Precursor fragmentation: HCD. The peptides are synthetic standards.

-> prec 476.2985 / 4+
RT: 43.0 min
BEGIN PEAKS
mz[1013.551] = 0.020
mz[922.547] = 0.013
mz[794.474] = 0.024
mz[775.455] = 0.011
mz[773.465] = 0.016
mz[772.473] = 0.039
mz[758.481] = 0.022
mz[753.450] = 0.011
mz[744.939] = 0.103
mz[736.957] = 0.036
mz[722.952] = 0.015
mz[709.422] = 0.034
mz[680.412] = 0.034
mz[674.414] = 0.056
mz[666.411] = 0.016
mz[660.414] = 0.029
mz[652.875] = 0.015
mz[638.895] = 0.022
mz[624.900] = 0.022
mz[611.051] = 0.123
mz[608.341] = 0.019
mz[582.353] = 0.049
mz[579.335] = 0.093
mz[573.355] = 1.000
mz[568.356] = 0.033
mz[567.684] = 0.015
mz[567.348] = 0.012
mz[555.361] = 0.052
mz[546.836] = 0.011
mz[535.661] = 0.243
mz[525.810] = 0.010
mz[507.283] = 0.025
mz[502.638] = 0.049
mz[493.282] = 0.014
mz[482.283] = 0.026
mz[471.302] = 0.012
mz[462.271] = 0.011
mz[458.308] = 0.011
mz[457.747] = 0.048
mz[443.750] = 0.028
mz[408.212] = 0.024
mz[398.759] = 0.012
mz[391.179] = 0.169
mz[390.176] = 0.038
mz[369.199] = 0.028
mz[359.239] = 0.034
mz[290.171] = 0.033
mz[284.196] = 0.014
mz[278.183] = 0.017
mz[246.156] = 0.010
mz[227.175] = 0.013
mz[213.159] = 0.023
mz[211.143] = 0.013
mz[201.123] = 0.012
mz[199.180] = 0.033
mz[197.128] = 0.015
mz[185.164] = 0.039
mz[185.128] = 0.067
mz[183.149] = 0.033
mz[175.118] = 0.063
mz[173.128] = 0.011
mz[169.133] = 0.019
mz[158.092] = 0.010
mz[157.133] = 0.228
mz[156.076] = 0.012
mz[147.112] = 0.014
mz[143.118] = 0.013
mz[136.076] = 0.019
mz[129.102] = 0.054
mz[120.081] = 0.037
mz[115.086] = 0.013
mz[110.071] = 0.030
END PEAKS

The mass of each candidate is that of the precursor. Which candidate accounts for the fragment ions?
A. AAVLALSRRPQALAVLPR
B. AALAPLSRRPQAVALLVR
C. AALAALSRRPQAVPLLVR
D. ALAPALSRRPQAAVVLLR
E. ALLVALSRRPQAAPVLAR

Best fit: E
Ion matches (b and y): 7 for A, 3 for B, 2 for C, 4 for D and 16 for E.

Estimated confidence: 99%
What each peak is: a2 at 157.133; y1-NH3 at 158.092; PV-CO internal at 169.133; LS-CO internal at 173.128; y1 at 175.118; b2 at 185.128; LV-CO internal at 185.164; PV internal at 197.128; LL-CO internal at 199.180; LS internal at 201.123; LV internal at 213.159; LL internal at 227.175; y2 at 246.156; y5 2+ at 278.183; LVA internal at 284.196; y3 at 359.239; y4 at 458.308; y14 3+ at 502.638; y15 3+ at 535.661; y5 at 555.361; y16 3+ at 573.355; y17 3+ at 611.051; b12 2+ at 638.895; y12-NH3 2+ at 652.875; b13 2+ at 674.414; y7-NH3 at 680.412; y13-NH3 2+ at 709.422; y14-NH3 2+ at 744.939; y14 2+ at 753.450; b15 2+ at 772.473; y15-NH3 2+ at 794.474; y9 at 922.547